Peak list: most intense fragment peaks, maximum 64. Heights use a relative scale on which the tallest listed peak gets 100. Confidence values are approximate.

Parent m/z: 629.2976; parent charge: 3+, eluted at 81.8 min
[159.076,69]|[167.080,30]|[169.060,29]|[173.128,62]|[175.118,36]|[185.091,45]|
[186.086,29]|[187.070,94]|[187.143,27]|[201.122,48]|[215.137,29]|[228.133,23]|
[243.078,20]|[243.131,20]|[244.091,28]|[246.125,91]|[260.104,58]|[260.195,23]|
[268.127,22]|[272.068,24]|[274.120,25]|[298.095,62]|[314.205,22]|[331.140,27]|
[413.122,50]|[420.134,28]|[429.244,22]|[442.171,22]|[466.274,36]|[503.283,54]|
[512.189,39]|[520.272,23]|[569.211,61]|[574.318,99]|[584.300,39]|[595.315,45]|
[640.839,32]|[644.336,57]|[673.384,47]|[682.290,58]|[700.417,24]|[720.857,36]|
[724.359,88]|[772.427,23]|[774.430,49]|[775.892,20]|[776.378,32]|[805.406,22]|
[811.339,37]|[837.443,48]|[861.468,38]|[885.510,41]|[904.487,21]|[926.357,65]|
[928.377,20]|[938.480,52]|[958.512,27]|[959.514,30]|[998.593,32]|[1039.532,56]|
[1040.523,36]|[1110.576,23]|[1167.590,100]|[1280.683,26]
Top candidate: GEMQC[Carbamidomethyl]IGATTLEEYRK
ID confidence: secure
Could also be: none
Mods: carbamidomethylation on C5
Precursor error: -0.0 ppm
Matched intensity: 34%
Observed mass: 1884.871 Da
Residues whose order the peaks leave open: G1-E2, M3-Q4, Y14-K16
Ions assigned: y3 +YRK = 466.274; y4 +E = 595.315; y5 +E = 724.359; y6 +L = 837.443; y7 +T = 938.480; y8 +T = 1039.532; y8²⁺ = 520.272; y9 +A = 1110.576; y10 +G = 1167.590; y10²⁺ = 584.300; y11 +I = 1280.683; y11²⁺ = 640.839; y12²⁺ +C[Carbamidomethyl] = 720.857; b2 +GE = 187.070; y13-NH3²⁺ = 776.378; b2-H2O = 169.060; a2 = 159.076; int. C[Carbamidomethyl]IG = 331.140; int. MQC[Carbamidomethyl] = 420.134

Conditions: Proteins were subjected to digestion with trypsin. The instrument in this experiment was Q Exactive.